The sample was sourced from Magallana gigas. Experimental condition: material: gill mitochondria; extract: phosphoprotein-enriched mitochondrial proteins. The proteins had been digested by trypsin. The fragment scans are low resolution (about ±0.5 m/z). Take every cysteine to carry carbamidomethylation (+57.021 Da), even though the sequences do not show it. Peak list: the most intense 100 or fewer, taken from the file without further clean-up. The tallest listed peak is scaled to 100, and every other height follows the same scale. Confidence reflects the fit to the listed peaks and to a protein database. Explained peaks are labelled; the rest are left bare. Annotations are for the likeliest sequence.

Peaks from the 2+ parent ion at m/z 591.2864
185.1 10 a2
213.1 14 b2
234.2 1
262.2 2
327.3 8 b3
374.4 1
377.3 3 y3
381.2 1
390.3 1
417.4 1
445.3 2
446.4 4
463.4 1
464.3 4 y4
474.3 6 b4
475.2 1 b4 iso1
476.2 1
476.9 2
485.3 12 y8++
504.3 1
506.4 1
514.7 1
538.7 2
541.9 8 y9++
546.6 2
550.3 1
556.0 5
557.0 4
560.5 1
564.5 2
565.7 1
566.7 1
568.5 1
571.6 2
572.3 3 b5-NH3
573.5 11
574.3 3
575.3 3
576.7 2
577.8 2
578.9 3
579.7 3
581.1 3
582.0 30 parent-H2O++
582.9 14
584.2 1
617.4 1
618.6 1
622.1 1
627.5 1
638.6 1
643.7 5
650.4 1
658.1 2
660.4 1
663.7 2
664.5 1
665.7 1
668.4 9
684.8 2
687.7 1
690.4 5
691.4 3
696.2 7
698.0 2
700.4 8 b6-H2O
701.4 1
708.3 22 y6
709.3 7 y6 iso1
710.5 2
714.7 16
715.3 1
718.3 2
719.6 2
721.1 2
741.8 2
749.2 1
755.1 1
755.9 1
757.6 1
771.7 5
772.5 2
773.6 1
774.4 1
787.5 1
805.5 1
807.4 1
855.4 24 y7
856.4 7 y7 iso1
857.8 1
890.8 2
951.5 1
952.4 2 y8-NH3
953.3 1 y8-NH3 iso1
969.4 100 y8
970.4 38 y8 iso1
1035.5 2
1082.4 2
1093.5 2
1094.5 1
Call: VINFDESTEK (0.99)
Mods: none | Mass error: -2.5 ppm | Share of listed intensity explained: 62% | Backbone bonds with an ion: 6 of 9 | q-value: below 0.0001 | Observed mass: 1180.558 Da | Residues whose order the peaks leave open: D5-E6, T8-K10